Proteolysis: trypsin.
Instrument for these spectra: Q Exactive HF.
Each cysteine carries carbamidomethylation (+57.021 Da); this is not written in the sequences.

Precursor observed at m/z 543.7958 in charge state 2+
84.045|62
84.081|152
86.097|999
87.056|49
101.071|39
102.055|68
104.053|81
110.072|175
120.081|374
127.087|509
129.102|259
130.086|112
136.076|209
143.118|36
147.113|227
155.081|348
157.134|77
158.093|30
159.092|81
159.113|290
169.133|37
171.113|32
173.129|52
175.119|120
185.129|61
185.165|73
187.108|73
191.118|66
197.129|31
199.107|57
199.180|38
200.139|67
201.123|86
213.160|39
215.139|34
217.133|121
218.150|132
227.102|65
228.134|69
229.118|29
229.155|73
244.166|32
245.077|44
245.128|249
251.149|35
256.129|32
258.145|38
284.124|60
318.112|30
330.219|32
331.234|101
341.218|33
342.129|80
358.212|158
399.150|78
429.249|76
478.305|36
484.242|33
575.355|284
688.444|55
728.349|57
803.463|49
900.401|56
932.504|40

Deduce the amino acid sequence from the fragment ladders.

Since the precursor at m/z 543.7958 has charge 2+, its neutral mass is 1085.577 Da.

From a start of water plus a proton (19.018), the y ions read from the C-terminal end:
y1 147.113: +128.095 = K
y2 218.150: +71.037 = A
y3 331.234: +113.084 = L/I
y4 478.305: +147.071 = F
y5 575.355: +97.050 = P
y6 688.444: +113.089 = L/I
y7 803.463: +115.019 = D
y8 932.504: +129.041 = E
Beyond the last y ion, up to the whole peptide (MH+): 154.08 = a gap that fits G + P (order open)

b series, N-terminal end first, starting from the mass of a proton (1.007):
b2 155.081: +154.074 = a gap that fits G + P (order open)
b3 284.124: +129.043 = E
b4 399.150: +115.026 = D

Reading, N- to C-terminus: <gap 154.074>EDLPFLAK (unresolved stretches are given as masses). L = Leu or Ile.

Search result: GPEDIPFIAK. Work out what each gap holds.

The gap of 154.074 is GP, calculated 154.074.
The peptide's calculated mass is 1085.576 Da.

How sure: 0.99
Peak annotations: Imm-E-H2O = 84.045, Imm-K-NH3 = 84.081, Imm-L/I = 86.097, Imm-E = 102.055, Imm-F = 120.081, a2 = 127.087, y1-H2O = 129.102, y1-NH3 = 130.086, y1 = 147.113, b2 = 155.081, int. IA-CO = 157.134, int. IA = 185.129, int. PE-CO = 199.107, y2-H2O = 200.139, y2-NH3 = 201.123, int. PF-CO = 217.133, y2 = 218.150, int. PE = 227.102, int. DI = 229.118, int. ED = 245.077, int. PF = 245.128, a3 = 256.129, b3 = 284.124, y3 = 331.234, int. PED = 342.129, int. IPF = 358.212, b4 = 399.150, int. PFIA = 429.249, y4 = 478.305, y5 = 575.355, y6 = 688.444, y7 = 803.463, y8 = 932.504